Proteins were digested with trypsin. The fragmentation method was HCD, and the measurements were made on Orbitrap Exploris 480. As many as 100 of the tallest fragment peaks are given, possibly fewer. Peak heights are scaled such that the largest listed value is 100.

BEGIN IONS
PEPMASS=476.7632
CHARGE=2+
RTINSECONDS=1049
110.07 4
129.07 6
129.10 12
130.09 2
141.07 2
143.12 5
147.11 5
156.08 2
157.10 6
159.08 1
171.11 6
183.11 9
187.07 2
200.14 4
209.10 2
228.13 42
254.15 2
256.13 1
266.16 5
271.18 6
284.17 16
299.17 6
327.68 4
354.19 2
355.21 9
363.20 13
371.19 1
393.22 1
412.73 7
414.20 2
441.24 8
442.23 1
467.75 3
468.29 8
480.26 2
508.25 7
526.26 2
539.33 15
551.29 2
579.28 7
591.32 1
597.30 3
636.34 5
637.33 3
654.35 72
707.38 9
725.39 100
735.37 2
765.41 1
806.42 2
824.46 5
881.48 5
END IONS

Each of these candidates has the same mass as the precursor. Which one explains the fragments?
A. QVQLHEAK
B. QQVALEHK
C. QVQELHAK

The answer is C. Matches among the b and y ions: 9 for A, 6 for B and 11 for C.

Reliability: secure, 99%
Identified fragments:
147.11	y1
355.21	y3
468.29	y4
299.17	y5++
725.39	y6
363.20	y6++
824.46	y7
412.73	y7++
228.13	b2
735.37	b6
806.42	b7
129.10	y1-H2O
130.09	y1-NH3
707.38	y6-H2O
354.19	y6-H2O++
200.14	a2
467.75	precursor-H2O++
209.10	int HA
371.19	int QEL
508.25	int QELH
110.07	imm H